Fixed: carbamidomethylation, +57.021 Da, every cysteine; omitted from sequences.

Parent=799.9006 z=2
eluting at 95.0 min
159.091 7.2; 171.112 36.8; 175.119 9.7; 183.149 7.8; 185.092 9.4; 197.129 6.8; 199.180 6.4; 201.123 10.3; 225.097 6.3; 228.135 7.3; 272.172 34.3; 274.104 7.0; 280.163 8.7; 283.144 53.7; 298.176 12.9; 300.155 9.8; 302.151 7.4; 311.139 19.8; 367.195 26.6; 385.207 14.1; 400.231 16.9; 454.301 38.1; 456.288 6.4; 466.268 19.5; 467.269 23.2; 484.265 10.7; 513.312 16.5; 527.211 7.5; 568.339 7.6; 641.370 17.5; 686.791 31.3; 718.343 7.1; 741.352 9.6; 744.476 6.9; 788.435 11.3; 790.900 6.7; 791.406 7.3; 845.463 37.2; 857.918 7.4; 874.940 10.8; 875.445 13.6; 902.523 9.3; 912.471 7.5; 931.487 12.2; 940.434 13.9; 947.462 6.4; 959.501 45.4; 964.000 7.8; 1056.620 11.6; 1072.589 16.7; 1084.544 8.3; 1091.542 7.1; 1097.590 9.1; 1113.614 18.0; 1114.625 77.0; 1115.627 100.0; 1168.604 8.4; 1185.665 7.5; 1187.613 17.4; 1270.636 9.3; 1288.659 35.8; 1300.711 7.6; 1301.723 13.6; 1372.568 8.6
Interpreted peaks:
y1 +R 175.119
y2 +P 272.172
y3 +Q 400.231
y4 +I 513.312
y5 +Q 641.370
y6 +F 788.435
y7 +G 845.463
y8 +N 959.501
y9 +L 1072.589
y10 +D 1187.613
y11 +T 1288.659
b2 +FY 311.139
b4 +TD 527.211
y11-H2O 1270.636
a2 283.144
parent-H2O++ 790.900
parent-H2O++ isotope 791.406
Top candidate: FYTDLNGFQIQPR - high
Molecular formula: C74H107N19O21 | Matched intensity: 34% | Backbone bonds with an ion: 11 of 12 | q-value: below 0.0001 | Neutral mass: 1597.787 Da | Residues whose order the peaks leave open: F1-Y2

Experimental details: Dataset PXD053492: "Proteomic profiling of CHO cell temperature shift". Organism of origin: Cricetulus griseus. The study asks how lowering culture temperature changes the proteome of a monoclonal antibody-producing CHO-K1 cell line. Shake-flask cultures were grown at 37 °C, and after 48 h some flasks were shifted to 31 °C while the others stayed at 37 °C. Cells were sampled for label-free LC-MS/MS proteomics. Digestion: trypsin. How were the spectra acquired? On Orbitrap Eclipse, using HCD.